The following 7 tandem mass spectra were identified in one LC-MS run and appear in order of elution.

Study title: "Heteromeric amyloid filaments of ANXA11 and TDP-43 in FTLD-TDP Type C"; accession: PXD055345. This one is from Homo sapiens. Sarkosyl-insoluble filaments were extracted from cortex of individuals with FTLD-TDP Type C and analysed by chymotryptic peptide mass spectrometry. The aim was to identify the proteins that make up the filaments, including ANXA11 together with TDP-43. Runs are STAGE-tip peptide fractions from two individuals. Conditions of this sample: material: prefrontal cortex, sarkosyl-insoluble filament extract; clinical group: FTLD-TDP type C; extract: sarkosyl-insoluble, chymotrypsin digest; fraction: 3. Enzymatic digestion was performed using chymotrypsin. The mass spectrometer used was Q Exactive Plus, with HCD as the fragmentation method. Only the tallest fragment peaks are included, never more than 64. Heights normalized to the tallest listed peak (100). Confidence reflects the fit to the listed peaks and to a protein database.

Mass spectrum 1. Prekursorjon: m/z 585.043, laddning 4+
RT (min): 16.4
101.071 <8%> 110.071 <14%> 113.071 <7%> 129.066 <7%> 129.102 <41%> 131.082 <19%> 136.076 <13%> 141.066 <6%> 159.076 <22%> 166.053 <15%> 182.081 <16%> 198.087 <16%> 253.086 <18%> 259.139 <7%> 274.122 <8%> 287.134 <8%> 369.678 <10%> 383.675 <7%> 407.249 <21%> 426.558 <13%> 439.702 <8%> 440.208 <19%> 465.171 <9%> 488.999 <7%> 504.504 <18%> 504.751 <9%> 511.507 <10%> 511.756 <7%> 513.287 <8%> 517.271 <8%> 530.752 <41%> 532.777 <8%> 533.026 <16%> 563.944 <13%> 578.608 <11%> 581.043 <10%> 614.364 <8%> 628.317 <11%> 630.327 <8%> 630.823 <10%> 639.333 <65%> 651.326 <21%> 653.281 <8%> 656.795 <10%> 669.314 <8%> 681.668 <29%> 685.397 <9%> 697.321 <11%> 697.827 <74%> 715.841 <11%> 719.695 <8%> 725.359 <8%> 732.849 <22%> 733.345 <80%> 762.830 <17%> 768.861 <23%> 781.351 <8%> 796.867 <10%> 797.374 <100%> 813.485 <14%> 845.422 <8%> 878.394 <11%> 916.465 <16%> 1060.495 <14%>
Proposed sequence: IRSEKAKPDHDPNTRHC[Carbamidomethyl]LY
Assignment confidence: 0.90
Mods: carbamidomethylation on C17; Calculated monoisotopic mass: 2336.1444 Da; Matched intensity: 29%; Bonds covered: 7 of 18; Residues the ladder does not order: I1-K5, P8-D9, H10-D11, P12-C17
Fragment assignments: {"110.07": "immonium H", "136.08": "immonium Y", "182.08": "y1+", "407.25": "b7++", "426.56": "b11+++", "465.17": "int(PDHD)", "513.29": "b9++", "530.75": "y8++", "614.36": "b5+", "630.33": "b11-H2O++", "630.82": "b11-NH3++", "639.33": "b11++", "656.80": "y10++", "681.67": "b17+++", "685.40": "b6+", "762.83": "y12++", "813.49": "b7+", "1060.50": "y8+"}

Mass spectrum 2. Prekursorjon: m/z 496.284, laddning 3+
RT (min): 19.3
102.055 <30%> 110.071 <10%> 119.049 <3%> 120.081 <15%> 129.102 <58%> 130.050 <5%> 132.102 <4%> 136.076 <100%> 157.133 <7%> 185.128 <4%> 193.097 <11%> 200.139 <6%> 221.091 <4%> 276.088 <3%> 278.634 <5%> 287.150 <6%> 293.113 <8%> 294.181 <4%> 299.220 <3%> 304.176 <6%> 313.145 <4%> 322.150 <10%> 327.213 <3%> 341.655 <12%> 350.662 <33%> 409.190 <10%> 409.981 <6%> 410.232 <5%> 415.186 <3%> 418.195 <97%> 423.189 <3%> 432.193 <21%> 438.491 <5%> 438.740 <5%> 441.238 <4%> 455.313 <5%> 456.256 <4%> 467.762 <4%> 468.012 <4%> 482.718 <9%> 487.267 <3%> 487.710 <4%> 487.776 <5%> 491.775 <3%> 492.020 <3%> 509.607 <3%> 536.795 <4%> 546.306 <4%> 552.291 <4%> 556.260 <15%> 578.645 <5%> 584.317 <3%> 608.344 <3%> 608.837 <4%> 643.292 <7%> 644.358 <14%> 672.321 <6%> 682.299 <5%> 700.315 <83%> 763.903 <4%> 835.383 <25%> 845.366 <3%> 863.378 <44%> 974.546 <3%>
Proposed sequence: AKALETNTHVKKF
Assignment confidence: 0.90
Mods: none; Calculated monoisotopic mass: 1485.8304 Da; Matched intensity: 12%; Bonds covered: 5 of 12; Residues the ladder does not order: A1-K2, T6-K11, K12-F13
Fragment assignments: {"102.06": "immonium E", "110.07": "immonium H", "120.08": "immonium F", "200.14": "b2+", "294.18": "y2+", "487.78": "y8++", "552.29": "y9++", "608.84": "y10++", "644.36": "y11++", "974.55": "y8+"}

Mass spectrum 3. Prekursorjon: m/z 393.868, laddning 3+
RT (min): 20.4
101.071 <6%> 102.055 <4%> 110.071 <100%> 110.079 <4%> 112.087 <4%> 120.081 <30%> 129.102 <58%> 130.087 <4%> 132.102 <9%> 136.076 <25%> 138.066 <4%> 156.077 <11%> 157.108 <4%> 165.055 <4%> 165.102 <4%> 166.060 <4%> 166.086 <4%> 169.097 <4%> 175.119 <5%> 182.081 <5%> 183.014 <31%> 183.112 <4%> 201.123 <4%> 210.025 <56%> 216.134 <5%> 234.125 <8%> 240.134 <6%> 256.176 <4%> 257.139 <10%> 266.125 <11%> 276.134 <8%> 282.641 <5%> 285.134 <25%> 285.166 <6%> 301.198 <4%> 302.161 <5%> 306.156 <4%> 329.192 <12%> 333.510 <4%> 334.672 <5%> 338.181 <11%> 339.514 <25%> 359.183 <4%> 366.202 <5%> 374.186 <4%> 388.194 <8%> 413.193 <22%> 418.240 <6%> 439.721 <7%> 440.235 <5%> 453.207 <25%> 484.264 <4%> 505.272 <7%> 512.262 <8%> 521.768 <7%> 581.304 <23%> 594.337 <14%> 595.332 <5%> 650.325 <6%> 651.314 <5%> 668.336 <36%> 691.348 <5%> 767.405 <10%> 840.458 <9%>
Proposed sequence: HFQVSKDRY
Assignment confidence: 0.99
Mods: none; Calculated monoisotopic mass: 1178.5833 Da; Matched intensity: 52%; Bonds covered: 8 of 8; Residues the ladder does not order: none
Fragment assignments: {"101.07": "immonium Q", "110.07": "immonium H", "112.09": "immonium R-NH3", "120.08": "immonium F", "136.08": "immonium Y", "182.08": "y1+", "216.13": "int(SK)", "257.14": "a2+", "276.13": "int(FQ)", "282.64": "y4-NH3++", "285.13": "b2+", "334.67": "y5++", "338.18": "y2+", "388.19": "p-NH3+++", "413.19": "b3+", "439.72": "y7-NH3++", "453.21": "y3+", "484.26": "a4+", "512.26": "b4+", "521.77": "y8++", "581.30": "y4+", "650.33": "y5-H2O+", "651.31": "y5-NH3+", "668.34": "y5+", "767.41": "y6+"}

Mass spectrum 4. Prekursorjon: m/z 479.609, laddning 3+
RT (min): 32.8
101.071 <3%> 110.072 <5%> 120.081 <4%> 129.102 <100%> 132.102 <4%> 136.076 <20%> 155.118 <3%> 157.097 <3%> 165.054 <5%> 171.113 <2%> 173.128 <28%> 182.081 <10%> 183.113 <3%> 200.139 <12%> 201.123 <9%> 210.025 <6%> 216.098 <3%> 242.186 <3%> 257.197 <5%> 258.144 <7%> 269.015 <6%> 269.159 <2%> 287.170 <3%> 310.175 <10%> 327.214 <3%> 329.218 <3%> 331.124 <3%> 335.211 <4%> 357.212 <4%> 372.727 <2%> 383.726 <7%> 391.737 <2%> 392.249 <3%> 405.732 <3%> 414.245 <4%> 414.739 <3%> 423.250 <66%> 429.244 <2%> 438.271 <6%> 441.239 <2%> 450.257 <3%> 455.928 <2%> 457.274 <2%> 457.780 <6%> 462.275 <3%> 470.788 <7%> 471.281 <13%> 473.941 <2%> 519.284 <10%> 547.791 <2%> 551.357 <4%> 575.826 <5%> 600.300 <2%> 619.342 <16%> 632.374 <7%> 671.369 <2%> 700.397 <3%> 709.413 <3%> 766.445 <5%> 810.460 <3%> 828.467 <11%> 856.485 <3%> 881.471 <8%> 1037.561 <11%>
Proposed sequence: AKSLGVDSQIKKY
Assignment confidence: 0.99
Mods: none; Calculated monoisotopic mass: 1435.8035 Da; Matched intensity: 32%; Bonds covered: 11 of 12; Residues the ladder does not order: S8-Q9
Fragment assignments: {"101.07": "immonium Q", "136.08": "immonium Y", "182.08": "y1+", "183.11": "b2-NH3+", "200.14": "b2+", "258.14": "int(SLG)", "269.16": "b3-H2O+", "287.17": "b3+", "310.18": "y2+", "329.22": "int(KSL)", "331.12": "int(DSQ)", "357.21": "int(SLGV)", "383.73": "y6++", "438.27": "y3+", "441.24": "y7++", "455.93": "y12+++", "457.27": "b5+", "519.28": "y9++", "551.36": "y4+", "575.83": "y10++", "619.34": "y11++", "671.37": "b7+", "766.45": "y6+", "881.47": "y7+", "1037.56": "y9+"}

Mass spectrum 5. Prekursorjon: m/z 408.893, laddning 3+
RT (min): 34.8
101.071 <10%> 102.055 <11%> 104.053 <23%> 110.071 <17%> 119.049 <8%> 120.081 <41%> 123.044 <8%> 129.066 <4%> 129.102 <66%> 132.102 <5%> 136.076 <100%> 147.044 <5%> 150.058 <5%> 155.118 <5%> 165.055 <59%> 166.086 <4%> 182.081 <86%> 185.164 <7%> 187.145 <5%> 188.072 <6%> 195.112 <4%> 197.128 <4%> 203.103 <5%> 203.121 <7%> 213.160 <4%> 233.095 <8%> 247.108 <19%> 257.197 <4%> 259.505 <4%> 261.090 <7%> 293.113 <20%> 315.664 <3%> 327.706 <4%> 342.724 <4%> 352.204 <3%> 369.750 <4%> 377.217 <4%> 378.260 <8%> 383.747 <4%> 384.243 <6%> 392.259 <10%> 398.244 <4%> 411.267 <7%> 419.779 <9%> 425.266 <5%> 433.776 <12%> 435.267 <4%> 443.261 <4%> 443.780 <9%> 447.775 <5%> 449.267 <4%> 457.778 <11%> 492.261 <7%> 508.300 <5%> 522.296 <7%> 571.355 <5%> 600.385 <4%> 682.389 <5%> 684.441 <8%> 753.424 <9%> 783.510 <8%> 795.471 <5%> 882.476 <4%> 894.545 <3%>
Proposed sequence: KKDAKLVMEY
Assignment confidence: 0.99
Mods: none; Calculated monoisotopic mass: 1223.6584 Da; Matched intensity: 53%; Bonds covered: 7 of 9; Residues the ladder does not order: D3-A4
Fragment assignments: {"102.06": "immonium E", "104.05": "immonium M", "129.10": "b2++", "136.08": "immonium Y", "182.08": "y1+", "185.16": "int(LV-CO)", "213.16": "int(LV)", "233.10": "int(ME-CO)", "257.20": "b2+", "261.09": "int(ME)", "293.11": "y2-H2O+", "342.72": "b6++", "383.75": "b7-NH3++", "392.26": "b7++", "443.26": "b4+", "449.27": "b8-NH3++", "457.78": "b8++", "522.30": "b9++", "571.36": "b5+", "684.44": "b6+", "783.51": "b7+"}

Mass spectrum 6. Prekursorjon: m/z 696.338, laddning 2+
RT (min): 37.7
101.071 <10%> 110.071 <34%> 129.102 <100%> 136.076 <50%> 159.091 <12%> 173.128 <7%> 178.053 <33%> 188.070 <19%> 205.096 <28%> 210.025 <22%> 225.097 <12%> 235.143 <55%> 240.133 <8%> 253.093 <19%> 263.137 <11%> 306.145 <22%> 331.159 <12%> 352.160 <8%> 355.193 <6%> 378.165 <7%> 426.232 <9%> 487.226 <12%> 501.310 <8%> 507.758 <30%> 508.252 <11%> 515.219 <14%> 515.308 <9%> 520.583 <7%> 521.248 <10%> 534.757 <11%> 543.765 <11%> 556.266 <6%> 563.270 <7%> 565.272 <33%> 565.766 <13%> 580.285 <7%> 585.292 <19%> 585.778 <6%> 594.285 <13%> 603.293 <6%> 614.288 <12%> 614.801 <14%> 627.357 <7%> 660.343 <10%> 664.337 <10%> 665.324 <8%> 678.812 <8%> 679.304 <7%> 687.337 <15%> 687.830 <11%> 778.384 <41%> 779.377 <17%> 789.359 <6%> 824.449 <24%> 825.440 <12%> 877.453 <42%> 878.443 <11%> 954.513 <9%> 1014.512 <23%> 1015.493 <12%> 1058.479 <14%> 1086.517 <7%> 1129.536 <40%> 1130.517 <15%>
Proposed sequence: YVDHVNRTTTW
Assignment confidence: 0.99
Mods: none; Calculated monoisotopic mass: 1390.6630 Da; Matched intensity: 57%; Bonds covered: 8 of 10; Residues the ladder does not order: R7-T9
Fragment assignments: {"110.07": "immonium H", "136.08": "immonium Y", "159.09": "immonium W", "205.10": "y1+", "225.10": "int(DH-CO)", "235.14": "a2+", "253.09": "int(DH)", "263.14": "b2+", "306.15": "y2+", "352.16": "int(VDH)", "378.17": "b3+", "487.23": "a4+", "507.76": "y8++", "515.22": "b4+", "534.76": "b9-H2O++", "543.77": "b9++", "556.27": "y9-H2O++", "565.27": "y9++", "585.29": "b10-H2O++", "585.78": "b10-NH3++", "594.29": "b10++", "614.29": "b5+", "614.80": "y10++", "664.34": "y5+", "687.34": "p-H2O++", "687.83": "p-NH3++", "778.38": "y6+", "877.45": "y7+", "1014.51": "y8+", "1086.52": "b9+", "1129.54": "y9+"}

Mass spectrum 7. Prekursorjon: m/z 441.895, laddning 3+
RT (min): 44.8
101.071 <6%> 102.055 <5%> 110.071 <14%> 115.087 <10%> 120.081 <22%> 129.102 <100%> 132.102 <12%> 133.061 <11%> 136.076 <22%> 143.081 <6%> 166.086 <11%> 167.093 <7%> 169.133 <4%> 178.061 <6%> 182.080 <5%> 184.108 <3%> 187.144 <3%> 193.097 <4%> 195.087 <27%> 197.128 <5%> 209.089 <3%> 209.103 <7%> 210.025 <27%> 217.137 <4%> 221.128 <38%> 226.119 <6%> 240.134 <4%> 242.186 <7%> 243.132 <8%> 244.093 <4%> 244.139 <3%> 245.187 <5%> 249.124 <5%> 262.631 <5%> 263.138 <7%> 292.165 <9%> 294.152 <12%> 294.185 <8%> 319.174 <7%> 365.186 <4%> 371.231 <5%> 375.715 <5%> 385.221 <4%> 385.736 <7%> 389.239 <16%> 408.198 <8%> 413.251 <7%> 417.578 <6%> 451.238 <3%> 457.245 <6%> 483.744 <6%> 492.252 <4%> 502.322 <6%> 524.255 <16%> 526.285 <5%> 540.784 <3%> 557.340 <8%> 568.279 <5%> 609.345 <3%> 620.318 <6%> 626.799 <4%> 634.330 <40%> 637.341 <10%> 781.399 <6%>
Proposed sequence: NKLGPNDQYKF
Assignment confidence: 0.90
Mods: none; Calculated monoisotopic mass: 1322.6619 Da; Matched intensity: 14%; Bonds covered: 4 of 10; Residues the ladder does not order: N1-G4, P5-Q8
Fragment assignments: {"101.07": "immonium Q", "120.08": "immonium F", "136.08": "immonium Y", "166.09": "y1+", "226.12": "b2-NH3+", "294.19": "y2+", "413.25": "b4+", "457.25": "y3+", "568.28": "y4-NH3+"}